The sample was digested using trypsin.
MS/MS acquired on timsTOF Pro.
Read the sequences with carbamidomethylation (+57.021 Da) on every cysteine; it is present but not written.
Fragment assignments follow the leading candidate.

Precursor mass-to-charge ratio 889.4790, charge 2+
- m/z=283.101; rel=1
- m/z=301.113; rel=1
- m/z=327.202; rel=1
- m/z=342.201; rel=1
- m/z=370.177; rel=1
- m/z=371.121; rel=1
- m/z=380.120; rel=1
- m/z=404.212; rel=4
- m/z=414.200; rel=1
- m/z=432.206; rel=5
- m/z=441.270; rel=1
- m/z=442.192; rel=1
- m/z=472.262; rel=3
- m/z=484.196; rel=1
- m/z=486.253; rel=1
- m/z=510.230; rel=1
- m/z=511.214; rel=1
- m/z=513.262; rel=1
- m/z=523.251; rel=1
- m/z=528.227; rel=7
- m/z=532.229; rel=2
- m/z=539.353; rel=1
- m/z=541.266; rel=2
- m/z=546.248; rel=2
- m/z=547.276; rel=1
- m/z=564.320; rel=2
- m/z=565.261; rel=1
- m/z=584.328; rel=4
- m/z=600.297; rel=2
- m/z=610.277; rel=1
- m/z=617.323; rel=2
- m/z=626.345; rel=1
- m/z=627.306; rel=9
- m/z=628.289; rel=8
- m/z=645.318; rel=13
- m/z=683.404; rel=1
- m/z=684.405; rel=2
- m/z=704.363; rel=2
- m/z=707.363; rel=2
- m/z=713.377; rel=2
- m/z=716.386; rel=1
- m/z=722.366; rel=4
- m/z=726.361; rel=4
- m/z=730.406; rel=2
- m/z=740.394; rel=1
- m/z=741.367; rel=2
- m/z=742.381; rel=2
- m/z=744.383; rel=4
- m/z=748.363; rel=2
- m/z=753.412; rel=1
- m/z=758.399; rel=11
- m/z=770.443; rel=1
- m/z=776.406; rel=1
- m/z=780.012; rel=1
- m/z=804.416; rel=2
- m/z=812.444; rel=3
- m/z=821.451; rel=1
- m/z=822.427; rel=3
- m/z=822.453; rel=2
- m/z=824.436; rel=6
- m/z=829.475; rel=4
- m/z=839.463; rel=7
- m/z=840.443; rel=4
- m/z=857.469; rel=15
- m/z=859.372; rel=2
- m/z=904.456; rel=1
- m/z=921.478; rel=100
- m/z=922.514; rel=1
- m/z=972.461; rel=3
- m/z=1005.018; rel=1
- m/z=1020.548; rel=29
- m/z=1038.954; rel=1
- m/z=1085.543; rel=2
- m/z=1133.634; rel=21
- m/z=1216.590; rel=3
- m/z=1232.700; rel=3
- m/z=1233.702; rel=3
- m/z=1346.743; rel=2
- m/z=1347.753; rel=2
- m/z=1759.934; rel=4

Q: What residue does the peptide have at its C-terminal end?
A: Arginine (R).

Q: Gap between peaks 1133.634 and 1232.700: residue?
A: The observed gap, 99.066, agrees with the residue mass of valine (V), 99.068.

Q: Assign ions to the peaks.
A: 824.436 [y6], 921.478 [y7 +P], 1020.548 [y8 +V], 1133.634 [y9 +L], 1232.700 [y10 +V], 1346.743 [y11 +N], 432.206 [b5], 546.248 [b6 +N], 645.318 [b7 +V], 758.399 [b8 +L], 857.469 [b9 +V], 904.456 [y7-NH3], 301.113 [b4-H2O], 414.200 [b5-H2O], 627.306 [b7-H2O], 628.289 [b7-NH3], 740.394 [b8-H2O], 741.367 [b8-NH3], 839.463 [b9-H2O], 840.443 [b9-NH3], 404.212 [a5], 617.323 [a7], 730.406 [a8], 829.475 [a9], 327.202 [int(LNV)], 600.297 [int(PPYEL)], 1233.702 [y10 isotope], 1347.753 [y11 isotope]

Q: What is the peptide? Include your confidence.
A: SSSGLNVLVPPYELFR
Certainty: 0.99

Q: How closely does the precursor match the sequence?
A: Theory gives m/z 889.4778; the error is then +1.4 ppm.